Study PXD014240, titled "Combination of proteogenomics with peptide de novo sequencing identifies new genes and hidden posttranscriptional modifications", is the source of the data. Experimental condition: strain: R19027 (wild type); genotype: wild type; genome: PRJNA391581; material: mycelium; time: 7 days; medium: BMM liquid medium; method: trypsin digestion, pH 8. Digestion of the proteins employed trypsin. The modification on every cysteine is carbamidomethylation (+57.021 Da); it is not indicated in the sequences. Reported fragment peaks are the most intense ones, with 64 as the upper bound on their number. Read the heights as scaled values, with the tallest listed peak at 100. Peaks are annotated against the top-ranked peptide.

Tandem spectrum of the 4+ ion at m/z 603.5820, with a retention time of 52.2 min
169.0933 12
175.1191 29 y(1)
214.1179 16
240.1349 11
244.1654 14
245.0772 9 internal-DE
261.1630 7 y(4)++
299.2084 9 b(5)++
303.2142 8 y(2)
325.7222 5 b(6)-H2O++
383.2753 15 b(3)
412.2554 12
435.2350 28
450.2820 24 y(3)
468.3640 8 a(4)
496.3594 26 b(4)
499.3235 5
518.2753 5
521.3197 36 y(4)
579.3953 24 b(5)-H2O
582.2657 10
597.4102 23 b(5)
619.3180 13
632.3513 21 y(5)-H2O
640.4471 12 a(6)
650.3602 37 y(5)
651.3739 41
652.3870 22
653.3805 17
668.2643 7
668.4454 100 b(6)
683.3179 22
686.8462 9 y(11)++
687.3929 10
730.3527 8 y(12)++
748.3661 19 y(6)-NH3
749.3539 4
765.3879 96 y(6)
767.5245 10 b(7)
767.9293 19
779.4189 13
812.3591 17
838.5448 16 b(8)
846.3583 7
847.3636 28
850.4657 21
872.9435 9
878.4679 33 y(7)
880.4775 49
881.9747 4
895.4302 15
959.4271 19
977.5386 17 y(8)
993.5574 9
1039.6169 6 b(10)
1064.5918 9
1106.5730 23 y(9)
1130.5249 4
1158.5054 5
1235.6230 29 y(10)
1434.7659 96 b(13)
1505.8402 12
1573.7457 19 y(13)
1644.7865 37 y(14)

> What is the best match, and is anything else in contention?
RLLLTAVANSHEEVIDEAFKR, confident
Likely interfering peptide: KISAVSTYFETM[Oxidation]PYR (3+), giving y(3) 435.2350, b(5) 499.3235, y(4) 582.2657, y(5) 683.3179, y(6) 812.3591, b(8) 850.4657, y(7) 959.4271